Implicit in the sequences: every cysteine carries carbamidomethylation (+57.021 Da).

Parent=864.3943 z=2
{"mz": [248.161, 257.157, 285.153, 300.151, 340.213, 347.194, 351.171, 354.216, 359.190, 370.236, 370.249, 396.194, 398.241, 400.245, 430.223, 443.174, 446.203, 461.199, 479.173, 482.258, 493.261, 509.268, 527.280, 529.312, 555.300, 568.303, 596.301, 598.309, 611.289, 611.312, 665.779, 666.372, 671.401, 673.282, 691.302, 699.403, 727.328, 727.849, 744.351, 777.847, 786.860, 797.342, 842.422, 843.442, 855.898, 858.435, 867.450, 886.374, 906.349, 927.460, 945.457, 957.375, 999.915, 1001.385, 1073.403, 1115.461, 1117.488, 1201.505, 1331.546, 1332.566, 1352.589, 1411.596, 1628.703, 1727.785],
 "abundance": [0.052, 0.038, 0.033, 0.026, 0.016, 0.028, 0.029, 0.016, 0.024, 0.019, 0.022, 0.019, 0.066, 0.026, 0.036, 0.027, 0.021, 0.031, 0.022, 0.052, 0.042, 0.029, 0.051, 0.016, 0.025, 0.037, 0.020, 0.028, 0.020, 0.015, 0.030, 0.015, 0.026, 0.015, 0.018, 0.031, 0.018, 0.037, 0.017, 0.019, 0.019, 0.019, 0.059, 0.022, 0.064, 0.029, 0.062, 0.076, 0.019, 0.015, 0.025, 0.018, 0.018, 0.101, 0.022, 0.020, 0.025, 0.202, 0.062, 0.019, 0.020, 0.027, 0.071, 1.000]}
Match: VGAGLESIDCDYAETK, probability 99%
Modifications: only the fixed ones; Chemical formula: C72H114N18O29S; Precursor mass error: +1.2 ppm; Share of listed intensity explained: 61%; Backbone bonds with an ion: 8 of 15; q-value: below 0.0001; Order taken from the database: G2-G4, S7-I8, C10-D11, Y12-E14, T15-K16
Annotation: 248.161 y2 +TK, 611.312 y5 +YAE, 886.374 y7 +CD, 1001.385 y8 +D, 1201.505 y10 +SI, 665.779 y11^2+ +E, 1628.703 y15, 285.153 b4, 398.241 b5 +L, 527.280 b6 +E, 842.422 b9 +SID, 1117.488 b11 +CD, 359.190 y3-H2O, 430.223 y4-H2O, 777.847 y14-NH3^2+, 509.268 b6-H2O, 596.301 b7-H2O, 1727.785 p

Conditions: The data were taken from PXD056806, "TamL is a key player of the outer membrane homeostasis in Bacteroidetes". Sample organism: Flavobacterium johnsoniae. Experimental condition: medium: CYE medium. Peptides were produced with trypsin as the protease. Run on timsTOF Pro.